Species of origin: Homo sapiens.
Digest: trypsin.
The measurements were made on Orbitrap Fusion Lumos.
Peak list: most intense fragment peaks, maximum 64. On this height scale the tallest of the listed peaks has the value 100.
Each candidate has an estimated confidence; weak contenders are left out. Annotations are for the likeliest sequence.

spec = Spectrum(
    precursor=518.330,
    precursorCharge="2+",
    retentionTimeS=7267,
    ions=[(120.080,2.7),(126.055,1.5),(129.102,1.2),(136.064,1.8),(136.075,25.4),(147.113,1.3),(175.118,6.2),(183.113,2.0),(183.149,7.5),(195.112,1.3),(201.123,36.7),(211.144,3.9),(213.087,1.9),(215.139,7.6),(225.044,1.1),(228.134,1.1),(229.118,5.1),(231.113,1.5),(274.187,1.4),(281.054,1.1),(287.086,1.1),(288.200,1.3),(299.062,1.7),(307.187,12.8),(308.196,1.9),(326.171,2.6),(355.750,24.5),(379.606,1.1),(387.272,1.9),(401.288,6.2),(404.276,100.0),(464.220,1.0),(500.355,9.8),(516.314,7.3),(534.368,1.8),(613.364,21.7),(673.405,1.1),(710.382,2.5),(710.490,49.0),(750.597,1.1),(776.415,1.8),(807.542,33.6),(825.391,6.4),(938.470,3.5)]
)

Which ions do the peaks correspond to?
404.276 is y7 2+ | 710.490 is y6 | 201.123 is a2 | 807.542 is y7 | 355.750 is y6 2+ | 500.355 is y4 | 183.149 is int. LP-CO | 175.118 is y1 | 229.118 is b2 | 211.144 is int. LP | 326.171 is b3 | 387.272 is y3 | 308.196 is int. LPP | 534.368 is int. PPILL | 274.187 is y2 | 195.112 is int. PP

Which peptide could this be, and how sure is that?
DLPPILLVR
Match probability: 99%

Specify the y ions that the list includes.
y1, y2, y3, y4, y6 and y7.

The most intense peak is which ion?
It is y7 2+ at m/z 404.276: the last 7 residues (PPILLVR), charge 2+.

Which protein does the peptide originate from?
Solute carrier family 12 member 2 (SLC12A2, P55011), residues 1193 to 1201.